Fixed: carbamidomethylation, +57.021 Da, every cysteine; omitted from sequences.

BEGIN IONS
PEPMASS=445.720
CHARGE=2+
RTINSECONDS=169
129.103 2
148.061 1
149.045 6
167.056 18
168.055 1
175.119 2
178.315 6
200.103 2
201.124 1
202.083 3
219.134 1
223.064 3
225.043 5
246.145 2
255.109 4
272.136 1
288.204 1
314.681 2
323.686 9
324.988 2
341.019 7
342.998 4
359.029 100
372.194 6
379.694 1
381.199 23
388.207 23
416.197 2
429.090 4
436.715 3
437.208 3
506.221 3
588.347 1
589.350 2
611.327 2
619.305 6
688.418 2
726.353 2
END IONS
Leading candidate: none found

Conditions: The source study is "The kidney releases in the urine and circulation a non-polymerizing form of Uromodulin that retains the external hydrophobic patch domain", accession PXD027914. The specimen is from Homo sapiens. Experimental condition: method: Orbitrap Fusion Lumos, trypsin digest, EThcD. Proteolysis was carried out with trypsin. Acquired with HCD fragmentation.